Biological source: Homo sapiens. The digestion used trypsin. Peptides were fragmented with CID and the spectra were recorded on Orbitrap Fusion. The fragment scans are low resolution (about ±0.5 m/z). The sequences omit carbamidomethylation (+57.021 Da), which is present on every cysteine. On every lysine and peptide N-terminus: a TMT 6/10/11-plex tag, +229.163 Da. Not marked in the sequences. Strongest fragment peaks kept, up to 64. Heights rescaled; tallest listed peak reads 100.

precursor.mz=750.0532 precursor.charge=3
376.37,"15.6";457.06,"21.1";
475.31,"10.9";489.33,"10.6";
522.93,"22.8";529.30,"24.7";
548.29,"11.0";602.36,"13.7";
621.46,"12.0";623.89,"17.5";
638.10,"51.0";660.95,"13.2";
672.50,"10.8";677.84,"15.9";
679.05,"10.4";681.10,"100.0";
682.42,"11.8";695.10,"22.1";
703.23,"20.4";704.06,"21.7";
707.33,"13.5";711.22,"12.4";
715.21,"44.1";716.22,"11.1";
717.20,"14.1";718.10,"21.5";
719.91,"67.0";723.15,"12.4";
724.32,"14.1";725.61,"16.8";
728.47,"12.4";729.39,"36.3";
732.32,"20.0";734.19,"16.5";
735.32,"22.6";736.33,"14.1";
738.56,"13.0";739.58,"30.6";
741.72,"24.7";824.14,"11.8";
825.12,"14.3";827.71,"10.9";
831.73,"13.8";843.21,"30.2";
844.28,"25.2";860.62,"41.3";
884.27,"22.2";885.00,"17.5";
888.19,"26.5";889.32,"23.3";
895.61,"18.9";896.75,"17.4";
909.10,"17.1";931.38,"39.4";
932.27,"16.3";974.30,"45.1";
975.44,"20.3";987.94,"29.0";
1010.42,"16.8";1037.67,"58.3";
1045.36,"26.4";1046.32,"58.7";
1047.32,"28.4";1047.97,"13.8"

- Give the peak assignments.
  638.10: b9^2+, 681.10: y11^2+, 703.23: b10^2+, 831.73: b12^2+, 843.21: y7, 860.62: y14^2+, 888.19: b6, 931.38: b14^2+, 974.30: y8 or y16^2+, 987.94: b15^2+, 1037.67: b16^2+

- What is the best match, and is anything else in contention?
  AVELMDRTEMPCQALVR 0.99

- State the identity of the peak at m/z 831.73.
  The m/z 831.73 peak is b12^2+, meaning the first 12 residues (AVELMDRTEMPC), charge 2+.

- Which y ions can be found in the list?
  y7, y11 and y14.